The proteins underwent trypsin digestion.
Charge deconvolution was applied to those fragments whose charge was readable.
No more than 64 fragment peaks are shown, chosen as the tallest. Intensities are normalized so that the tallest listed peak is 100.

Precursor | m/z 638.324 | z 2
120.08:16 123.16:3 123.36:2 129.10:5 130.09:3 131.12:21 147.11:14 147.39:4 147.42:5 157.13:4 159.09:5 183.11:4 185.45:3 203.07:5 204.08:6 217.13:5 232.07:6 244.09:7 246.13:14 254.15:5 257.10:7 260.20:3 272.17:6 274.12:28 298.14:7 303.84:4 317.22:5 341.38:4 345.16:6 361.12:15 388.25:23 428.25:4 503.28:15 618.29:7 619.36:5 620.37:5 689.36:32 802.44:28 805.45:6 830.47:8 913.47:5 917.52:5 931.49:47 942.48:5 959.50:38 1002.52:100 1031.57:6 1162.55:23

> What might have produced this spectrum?
IC[+57.0215]AELWN[+0.9840]AGIK (0.99)

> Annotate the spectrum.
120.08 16 none
123.16 3 none
123.36 2 none
129.10 5 y1-H2O
130.09 3 y1-NH3
131.12 21 none
147.11 14 y1
147.39 4 none
147.42 5 none
157.13 4 none
159.09 5 immonium W
183.11 4 none
185.45 3 none
203.07 5 none
204.08 6 internal C[+57.0215]A-CO
217.13 5 none
232.07 6 internal C[+57.0215]A
244.09 7 internal N[+0.9840]AG
246.13 14 a2
254.15 5 none
257.10 7 none
260.20 3 y2
272.17 6 none
274.12 28 b2
298.14 7 none
303.84 4 none
317.22 5 y3
341.38 4 none
345.16 6 b3
361.12 15 internal C[+57.0215]AE
388.25 23 y4
428.25 4 none
503.28 15 y5
618.29 7 none
619.36 5 none
620.37 5 none
689.36 32 y6
802.44 28 y7
805.45 6 none
830.47 8 none
913.47 5 y8-H2O
917.52 5 none
931.49 47 y8
942.48 5 none
959.50 38 none
1002.52 100 y9
1031.57 6 none
1162.55 23 y10

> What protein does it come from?
histidine--tRNA ligase (SFRICE_008880, A0A2H1VZS8, Spodoptera frugiperda), residues 519 to 529; it is shared, with other genes numbering 2.

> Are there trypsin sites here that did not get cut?
It has none.

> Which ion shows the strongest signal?
The ion y9 gives the peak at m/z 1002.52; it corresponds to the last 9 residues (AELWNAGIK), charge 1+.

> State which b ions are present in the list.
b2 and b3.